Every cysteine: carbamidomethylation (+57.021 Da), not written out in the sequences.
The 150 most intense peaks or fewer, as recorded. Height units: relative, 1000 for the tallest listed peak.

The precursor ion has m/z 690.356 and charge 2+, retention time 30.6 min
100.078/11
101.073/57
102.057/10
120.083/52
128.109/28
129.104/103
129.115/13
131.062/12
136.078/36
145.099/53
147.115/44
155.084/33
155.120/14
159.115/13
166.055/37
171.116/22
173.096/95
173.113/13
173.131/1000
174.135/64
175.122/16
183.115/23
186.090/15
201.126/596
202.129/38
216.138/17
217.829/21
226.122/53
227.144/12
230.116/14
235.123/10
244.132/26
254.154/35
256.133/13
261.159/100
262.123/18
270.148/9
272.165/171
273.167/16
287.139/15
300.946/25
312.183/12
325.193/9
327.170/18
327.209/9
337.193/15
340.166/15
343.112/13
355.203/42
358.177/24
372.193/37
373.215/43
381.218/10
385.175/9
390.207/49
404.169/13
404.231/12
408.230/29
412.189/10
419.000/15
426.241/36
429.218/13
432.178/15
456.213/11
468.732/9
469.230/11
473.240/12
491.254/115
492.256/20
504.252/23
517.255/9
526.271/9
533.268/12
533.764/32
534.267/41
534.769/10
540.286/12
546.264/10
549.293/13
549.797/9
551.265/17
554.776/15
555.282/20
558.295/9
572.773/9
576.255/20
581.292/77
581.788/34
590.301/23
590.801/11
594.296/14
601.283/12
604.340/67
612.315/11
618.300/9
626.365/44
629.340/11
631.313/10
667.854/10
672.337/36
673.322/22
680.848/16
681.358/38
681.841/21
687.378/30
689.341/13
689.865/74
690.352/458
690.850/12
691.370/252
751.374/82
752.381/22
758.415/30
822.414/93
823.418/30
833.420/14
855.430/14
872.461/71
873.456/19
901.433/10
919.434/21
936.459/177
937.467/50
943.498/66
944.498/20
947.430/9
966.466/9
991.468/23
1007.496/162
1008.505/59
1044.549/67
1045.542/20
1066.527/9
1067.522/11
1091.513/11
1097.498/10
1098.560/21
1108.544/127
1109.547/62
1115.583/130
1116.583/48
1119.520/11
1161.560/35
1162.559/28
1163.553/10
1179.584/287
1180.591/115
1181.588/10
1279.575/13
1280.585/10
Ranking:
- TVATANAM(ox)LTENK [99%]
Elemental formula: C56H98N16O22S
Intensity explained: 75%
Cleavages seen: 11 of 12
Neutral mass: 1378.697 Da
Stretches of unproven order: T1-V2
Explained peaks:
102.06	E immonium
129.10	y1-18
145.10	int(AT-28)
147.12	y1
155.08	int(AT-18)
171.12	int(VA)
173.10	int(AT)
173.13	a2
174.14	a2 iso1
183.12	b2-18
186.09	int(AN)
201.13	b2
202.13	b2 iso1
244.13	y2-17
254.15	b3-18
261.16	y2
272.17	b3
273.17	b3 iso1
287.14	int(TAN)
355.20	b4-18
358.18	int(ATAN)
372.19	y3-18
373.22	b4
390.21	y3
426.24	b5-18
468.73	y8(2+)
473.24	y4-18
491.25	y4
492.26	y4 iso1
504.25	y9(2+)
540.29	b6-18
546.26	y10-17(2+)
554.78	y10(2+)
555.28	y10(2+) iso1
558.30	b6
581.29	y11-18(2+)
590.30	y11(2+)
590.80	y11(2+) iso1
604.34	y5
629.34	b7
631.31	y12-17(2+)
681.84	prec-17(2+)
687.38	y6-64
690.35	prec(2+)
690.85	prec(2+) iso1
751.37	y6
752.38	y6 iso1
758.42	y7-64
822.41	y7
823.42	y7 iso1
872.46	y8-64
919.43	y8-17
936.46	y8
937.47	y8 iso1
943.50	y9-64
944.50	y9-64 iso1
1007.50	y9
1008.51	y9 iso1
1044.55	y10-64
1091.51	y10-17
1108.54	y10
1109.55	y10 iso1
1115.58	y11-64
1116.58	y11-64 iso1
1179.58	y11
1180.59	y11 iso1
1181.59	y11 iso2

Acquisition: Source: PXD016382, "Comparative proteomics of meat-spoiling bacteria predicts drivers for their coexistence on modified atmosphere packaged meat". Sample details: material: bacterial cells; medium: meat simulation medium; time: exponential growth phase. Proteolysis: trypsin. Run on Q Exactive HF-X, fragmented with HCD.